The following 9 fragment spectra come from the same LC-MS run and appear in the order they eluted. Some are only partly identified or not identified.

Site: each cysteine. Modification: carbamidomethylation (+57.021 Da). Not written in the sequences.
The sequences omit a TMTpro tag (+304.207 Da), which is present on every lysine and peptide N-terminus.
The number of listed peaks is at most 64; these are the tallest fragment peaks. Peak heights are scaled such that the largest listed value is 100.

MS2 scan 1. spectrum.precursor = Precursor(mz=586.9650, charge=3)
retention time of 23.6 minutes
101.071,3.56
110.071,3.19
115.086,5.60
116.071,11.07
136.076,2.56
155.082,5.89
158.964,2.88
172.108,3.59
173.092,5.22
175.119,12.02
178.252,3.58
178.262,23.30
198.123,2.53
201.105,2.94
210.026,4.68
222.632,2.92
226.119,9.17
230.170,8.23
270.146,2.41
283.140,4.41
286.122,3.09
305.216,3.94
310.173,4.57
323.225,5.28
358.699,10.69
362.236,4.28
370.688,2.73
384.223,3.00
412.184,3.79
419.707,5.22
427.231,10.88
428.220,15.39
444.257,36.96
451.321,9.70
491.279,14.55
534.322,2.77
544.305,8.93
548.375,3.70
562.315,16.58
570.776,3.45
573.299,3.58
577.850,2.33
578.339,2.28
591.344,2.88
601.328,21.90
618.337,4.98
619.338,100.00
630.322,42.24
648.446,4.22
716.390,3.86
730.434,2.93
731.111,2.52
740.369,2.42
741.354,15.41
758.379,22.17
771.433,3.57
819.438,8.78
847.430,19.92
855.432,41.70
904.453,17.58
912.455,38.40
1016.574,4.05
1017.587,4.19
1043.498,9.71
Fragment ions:
175.119 y1
444.257 y4
222.632 y4^2+
573.299 y5
630.322 y6
758.379 y7
855.432 y8
428.220 y8^2+
912.455 y9
1043.498 y10
570.776 y11^2+
362.236 b1
491.279 b2
562.315 b3
619.338 b4
716.390 b5
847.430 b6
904.453 b7
427.231 y4-NH3
740.369 y7-H2O
741.354 y7-NH3
370.688 y7-H2O^2+
419.707 y8-NH3^2+
544.305 b3-H2O
601.328 b4-H2O
534.322 a3
591.344 a4
819.438 a6
155.082 int. GP
198.123 int. PQ-CO
226.119 int. PQ
270.146 int. P[+15.9949]GV
283.140 int. GPQ
286.122 int. GPM
412.184 int. PQGE
101.071 imm. Q
305.216 cleaved tag
Best candidate: GEAGPMGPQGEP[+15.9949]GVR
How sure: 75%
Neutral mass: 1757.873 Da

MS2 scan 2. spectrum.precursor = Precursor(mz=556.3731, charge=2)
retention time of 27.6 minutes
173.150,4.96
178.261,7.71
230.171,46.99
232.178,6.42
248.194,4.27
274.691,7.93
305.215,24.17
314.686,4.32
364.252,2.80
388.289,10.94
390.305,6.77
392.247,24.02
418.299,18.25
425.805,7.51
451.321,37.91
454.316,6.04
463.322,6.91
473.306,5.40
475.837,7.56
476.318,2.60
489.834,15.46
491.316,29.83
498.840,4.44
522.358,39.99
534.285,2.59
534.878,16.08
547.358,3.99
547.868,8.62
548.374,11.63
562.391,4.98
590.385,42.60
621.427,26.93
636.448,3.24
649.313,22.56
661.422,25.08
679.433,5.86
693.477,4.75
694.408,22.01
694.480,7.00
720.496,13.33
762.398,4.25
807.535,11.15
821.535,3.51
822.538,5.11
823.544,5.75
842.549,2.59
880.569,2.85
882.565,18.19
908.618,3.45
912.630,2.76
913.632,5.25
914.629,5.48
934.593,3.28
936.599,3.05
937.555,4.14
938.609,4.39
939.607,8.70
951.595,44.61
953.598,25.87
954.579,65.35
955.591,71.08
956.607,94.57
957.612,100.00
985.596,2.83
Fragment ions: nothing assigned
Best candidate: unidentified
Neutral mass: 1110.732 Da

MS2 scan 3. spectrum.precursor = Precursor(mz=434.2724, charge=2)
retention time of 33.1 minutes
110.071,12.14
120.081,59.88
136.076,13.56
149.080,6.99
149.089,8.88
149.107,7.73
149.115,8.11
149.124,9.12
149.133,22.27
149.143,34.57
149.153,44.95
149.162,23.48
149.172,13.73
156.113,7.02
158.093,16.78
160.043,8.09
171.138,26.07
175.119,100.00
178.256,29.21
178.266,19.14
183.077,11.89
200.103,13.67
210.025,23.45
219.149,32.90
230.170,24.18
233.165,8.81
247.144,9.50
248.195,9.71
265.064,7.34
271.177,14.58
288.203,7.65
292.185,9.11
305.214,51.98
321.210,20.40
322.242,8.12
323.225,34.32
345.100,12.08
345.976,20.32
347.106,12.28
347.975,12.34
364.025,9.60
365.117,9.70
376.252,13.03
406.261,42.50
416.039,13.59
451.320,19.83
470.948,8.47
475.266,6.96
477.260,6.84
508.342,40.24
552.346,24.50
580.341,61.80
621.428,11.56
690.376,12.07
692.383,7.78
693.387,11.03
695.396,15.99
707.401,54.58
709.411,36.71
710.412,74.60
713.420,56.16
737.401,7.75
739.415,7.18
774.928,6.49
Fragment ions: nothing assigned
Best candidate: not identified
Neutral mass: 866.530 Da

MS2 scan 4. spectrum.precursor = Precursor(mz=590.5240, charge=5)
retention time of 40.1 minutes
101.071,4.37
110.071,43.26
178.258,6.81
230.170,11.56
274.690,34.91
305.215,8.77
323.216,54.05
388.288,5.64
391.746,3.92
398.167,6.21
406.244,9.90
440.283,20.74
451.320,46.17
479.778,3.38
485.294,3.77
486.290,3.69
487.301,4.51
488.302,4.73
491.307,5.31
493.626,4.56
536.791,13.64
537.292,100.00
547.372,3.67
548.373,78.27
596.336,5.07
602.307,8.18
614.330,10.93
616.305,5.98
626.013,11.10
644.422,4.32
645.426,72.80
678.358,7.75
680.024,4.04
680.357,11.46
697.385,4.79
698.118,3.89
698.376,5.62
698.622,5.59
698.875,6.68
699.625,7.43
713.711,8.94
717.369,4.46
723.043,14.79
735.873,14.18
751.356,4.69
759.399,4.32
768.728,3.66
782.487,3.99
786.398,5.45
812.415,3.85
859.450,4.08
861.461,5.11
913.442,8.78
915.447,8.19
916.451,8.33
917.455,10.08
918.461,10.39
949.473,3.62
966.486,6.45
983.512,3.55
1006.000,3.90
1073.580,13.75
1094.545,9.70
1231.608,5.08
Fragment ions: nothing assigned
Best candidate: not identified
Neutral mass: 2947.584 Da

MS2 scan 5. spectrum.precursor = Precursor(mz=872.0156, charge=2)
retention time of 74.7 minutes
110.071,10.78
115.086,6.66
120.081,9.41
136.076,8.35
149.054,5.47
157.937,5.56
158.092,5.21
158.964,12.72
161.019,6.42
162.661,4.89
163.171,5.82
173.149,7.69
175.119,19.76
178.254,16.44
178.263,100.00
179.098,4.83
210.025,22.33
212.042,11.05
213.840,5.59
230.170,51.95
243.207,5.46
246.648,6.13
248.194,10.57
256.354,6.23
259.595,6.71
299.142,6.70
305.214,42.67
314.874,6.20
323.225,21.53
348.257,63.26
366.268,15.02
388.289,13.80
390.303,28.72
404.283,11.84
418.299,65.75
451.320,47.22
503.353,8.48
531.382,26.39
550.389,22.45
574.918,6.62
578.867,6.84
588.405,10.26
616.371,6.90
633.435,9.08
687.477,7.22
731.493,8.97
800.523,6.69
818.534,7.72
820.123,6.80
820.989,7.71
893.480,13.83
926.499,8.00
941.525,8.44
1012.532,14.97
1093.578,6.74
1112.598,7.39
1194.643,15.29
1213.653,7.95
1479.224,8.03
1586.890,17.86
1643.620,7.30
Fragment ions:
451.320 y1
550.389 y2
1012.532 y6
418.299 b1
531.382 b2
731.493 b4
818.534 b5
1093.578 y7-H2O
1194.643 y8-H2O
800.523 b5-H2O
390.303 a1
305.214 cleaved tag
Best candidate: IITVSMEDVK
How sure: 85%
Mods: only the fixed ones
Mass error: +1.2 ppm
Bonds covered: 6 of 9
Neutral mass: 1742.017 Da
Order not shown by the fragments: T3-V4, M6-D8

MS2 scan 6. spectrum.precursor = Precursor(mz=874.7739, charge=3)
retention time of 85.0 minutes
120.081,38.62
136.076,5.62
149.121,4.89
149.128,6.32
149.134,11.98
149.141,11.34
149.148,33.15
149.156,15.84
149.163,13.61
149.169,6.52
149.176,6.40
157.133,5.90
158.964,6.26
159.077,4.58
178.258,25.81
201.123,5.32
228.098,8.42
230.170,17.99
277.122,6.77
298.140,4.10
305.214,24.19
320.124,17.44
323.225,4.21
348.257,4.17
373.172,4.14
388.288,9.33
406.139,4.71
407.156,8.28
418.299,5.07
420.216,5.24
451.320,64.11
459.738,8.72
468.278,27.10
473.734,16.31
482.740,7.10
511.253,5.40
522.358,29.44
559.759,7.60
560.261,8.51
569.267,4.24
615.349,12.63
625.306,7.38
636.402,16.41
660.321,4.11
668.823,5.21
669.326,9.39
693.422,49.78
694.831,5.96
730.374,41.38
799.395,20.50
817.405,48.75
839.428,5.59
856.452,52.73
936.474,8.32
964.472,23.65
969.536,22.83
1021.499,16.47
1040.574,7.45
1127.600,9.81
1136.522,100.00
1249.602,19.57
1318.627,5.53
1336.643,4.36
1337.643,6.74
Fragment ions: nothing assigned
Best candidate: no peptide assigned
Neutral mass: 2621.300 Da

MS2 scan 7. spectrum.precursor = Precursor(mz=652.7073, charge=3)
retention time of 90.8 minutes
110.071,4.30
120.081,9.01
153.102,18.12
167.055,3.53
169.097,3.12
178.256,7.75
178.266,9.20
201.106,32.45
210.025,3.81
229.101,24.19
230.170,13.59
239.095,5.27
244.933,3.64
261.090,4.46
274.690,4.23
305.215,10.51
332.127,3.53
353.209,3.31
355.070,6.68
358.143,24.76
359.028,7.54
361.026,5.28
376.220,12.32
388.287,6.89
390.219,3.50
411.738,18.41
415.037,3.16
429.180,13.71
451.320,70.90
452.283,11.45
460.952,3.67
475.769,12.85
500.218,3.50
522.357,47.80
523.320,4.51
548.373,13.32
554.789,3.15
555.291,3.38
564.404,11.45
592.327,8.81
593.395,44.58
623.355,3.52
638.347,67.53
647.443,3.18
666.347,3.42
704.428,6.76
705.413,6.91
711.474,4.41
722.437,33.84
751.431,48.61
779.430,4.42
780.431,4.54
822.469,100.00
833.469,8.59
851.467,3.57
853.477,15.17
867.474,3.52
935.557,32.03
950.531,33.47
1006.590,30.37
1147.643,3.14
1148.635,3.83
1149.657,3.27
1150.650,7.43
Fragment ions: nothing assigned
Best candidate: none found
Neutral mass: 1955.100 Da

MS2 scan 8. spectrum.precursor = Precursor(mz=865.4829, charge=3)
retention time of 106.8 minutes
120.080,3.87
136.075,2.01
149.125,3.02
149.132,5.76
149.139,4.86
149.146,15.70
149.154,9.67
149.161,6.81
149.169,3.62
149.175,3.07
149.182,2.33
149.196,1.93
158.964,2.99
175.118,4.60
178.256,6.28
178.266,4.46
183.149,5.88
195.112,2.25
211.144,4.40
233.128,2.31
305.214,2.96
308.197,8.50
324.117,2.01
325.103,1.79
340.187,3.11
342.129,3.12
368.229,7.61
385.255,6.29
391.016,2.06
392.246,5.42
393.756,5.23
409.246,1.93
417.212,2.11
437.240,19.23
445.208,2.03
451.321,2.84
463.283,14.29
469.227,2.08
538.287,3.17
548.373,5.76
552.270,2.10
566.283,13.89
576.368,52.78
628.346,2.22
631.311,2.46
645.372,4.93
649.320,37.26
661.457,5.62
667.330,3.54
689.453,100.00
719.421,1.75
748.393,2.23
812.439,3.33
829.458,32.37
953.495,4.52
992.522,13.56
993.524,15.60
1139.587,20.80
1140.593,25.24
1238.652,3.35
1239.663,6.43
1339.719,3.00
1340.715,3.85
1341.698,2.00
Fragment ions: nothing assigned
Best candidate: no peptide assigned
Neutral mass: 2593.427 Da
Seems to contain ions of: SALIPPLEETVFYPSPYPIR (3+, m/z 865.14): y1 175.118, y3 385.255, b2 463.283, b3 576.368, y5 645.372, b4 689.453, y7 829.458, y8 992.522, y9 1139.587, y10 1238.652

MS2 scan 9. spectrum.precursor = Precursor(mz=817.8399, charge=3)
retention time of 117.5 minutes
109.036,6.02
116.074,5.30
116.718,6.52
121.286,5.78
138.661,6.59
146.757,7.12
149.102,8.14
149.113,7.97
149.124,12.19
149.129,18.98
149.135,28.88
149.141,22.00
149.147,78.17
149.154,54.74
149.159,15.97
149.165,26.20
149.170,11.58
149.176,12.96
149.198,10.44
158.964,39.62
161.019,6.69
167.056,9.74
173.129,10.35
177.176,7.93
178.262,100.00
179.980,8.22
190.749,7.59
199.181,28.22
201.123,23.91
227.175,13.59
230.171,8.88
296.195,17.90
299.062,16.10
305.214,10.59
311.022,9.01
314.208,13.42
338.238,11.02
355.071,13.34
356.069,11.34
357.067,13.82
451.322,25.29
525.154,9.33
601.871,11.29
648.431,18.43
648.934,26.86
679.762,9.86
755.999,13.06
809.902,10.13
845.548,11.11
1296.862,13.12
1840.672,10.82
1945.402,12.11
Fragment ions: nothing assigned
Best candidate: unidentified
Neutral mass: 2450.498 Da

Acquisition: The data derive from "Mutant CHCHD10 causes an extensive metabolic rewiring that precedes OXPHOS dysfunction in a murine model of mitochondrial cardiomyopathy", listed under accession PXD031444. This one is from Mus musculus. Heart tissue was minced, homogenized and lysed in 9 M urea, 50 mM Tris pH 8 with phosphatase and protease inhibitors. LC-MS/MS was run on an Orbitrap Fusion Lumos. Recorded for this sample: material: heart. Peptides were generated by digestion with trypsin. Acquisition details: instrument Orbitrap Fusion Lumos, fragmentation HCD.